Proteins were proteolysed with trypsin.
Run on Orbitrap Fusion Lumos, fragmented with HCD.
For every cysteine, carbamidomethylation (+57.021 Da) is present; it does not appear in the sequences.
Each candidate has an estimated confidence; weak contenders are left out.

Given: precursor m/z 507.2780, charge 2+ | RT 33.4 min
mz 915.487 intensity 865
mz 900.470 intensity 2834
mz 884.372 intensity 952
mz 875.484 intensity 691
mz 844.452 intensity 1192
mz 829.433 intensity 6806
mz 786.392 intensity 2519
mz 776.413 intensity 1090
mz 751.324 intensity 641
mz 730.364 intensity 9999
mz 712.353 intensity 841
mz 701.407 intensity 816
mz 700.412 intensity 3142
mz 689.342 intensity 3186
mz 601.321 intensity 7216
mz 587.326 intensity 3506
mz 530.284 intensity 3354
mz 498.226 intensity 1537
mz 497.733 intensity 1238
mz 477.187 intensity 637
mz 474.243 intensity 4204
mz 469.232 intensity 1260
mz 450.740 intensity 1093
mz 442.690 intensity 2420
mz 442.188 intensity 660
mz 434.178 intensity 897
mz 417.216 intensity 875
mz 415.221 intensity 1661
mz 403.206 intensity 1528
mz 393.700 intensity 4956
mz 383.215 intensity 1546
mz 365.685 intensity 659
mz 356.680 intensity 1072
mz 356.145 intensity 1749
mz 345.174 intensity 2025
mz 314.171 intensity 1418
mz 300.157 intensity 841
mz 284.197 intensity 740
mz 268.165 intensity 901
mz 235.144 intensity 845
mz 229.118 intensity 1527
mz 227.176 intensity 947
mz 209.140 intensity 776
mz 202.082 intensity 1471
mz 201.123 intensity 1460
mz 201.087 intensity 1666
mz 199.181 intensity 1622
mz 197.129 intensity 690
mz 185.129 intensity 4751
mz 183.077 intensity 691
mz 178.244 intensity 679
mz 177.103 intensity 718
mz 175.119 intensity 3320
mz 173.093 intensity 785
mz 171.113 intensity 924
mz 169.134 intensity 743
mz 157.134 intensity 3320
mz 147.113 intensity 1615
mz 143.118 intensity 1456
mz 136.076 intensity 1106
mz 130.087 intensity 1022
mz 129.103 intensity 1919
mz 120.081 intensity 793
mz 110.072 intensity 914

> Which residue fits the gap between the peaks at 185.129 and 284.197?
The spacing of 99.068 matches valine (V), whose residue mass is 99.068.

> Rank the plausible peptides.
LAVEAFAHR - 0.90

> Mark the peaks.
y6	730.364
y5	601.321
y7	829.433
b2	185.129
y4	530.284
a2	157.134
y1	175.119
y8	900.470
y7 2+	415.221
y3	383.215
internal VE	229.118
internal VE-CO	201.123
internal AV-CO	143.118
y8 2+	450.740
y6-H2O 2+	356.680
internal AV	171.113
immonium H	110.072
internal AVE	300.157
y6-H2O	712.353
immonium F	120.081
b3	284.197
y6 2+	365.685
Further peaks fit a co-eluting peptide: EAILIAGGNR, 2+, precursor 507.29. Ions: b2 201.087, b3 314.171, y4 403.206, y5 474.243, y6 587.326, y7 700.412